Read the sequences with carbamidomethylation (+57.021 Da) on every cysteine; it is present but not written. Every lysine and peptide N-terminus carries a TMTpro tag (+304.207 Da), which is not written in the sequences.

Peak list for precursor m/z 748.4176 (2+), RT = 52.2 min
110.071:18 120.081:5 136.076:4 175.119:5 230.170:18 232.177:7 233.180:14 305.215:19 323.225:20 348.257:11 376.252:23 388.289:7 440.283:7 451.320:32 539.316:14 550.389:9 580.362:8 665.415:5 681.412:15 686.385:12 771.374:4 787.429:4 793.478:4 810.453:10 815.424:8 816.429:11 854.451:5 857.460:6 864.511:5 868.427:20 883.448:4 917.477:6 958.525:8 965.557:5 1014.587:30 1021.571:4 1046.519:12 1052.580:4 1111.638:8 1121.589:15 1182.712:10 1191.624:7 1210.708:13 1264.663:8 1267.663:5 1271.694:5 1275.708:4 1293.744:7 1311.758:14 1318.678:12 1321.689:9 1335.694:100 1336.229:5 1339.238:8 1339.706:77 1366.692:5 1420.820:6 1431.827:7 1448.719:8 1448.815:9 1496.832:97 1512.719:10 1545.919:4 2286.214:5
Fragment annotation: 120.081 imm. F | 136.076 imm. Y | 305.215 whole tag | 348.257 a1+ | 376.252 b1+ | 451.320 y1+ | 539.316 b2+ | 580.362 y2+ | 681.412 y3+ | 686.385 b3+ | 787.429 a4+ | 810.453 y4+ | 815.424 b4+
Plausible peptides:
* AYFETEK: 0.99
Mods: only the fixed ones
Formula: C57[13C]14H108N10[15N]4O20
Share of listed intensity explained: 19%
Backbone bonds with an ion: 6 of 6
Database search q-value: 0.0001
Neutral mass: 1494.821 Da
Stretches of unproven order: none

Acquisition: Sample from Rattus norvegicus. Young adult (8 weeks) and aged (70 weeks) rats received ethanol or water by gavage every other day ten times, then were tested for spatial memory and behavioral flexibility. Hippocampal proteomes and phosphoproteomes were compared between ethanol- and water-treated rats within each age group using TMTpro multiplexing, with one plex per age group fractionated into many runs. Experimental condition: material: hippocampus; time: aged (70 weeks old at start); tmt mix: ethanol gavage and water gavage rats; fraction: 3. Proteins were digested with trypsin. The instrument used was Q Exactive HF.